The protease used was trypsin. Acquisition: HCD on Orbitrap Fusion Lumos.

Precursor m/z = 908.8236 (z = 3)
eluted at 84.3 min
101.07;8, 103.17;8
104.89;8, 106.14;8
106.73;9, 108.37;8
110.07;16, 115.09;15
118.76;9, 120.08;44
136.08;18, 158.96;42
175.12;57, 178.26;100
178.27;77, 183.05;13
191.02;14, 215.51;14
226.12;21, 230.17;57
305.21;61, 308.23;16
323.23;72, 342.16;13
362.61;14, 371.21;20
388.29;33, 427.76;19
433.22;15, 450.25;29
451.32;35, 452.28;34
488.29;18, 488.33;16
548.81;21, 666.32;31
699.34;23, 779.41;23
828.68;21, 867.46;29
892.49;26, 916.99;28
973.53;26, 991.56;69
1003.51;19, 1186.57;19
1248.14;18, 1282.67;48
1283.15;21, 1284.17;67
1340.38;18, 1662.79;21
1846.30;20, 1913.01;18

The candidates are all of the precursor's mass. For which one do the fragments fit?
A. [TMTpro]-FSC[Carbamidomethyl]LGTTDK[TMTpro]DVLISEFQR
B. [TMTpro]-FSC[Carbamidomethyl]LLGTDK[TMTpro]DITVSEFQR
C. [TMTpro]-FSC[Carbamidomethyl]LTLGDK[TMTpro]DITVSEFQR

[TMTpro]-FSC[Carbamidomethyl]LGTTDK[TMTpro]DVLISEFQR, listed as A.

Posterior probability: 0.99
Peaks accounted for: 101.07 = imm Q, 120.08 = imm F, 175.12 = y1, 305.21 = whole tag, 433.22 = y3-NH3, 450.25 = y3, 452.28 = b1, 666.32 = y5, 699.34 = b3, 779.41 = y6, 867.46 = b10^2+, 892.49 = y7, 916.99 = b11^2+, 973.53 = b12^2+, 991.56 = y8, 1186.57 = b8, 1913.01 = y14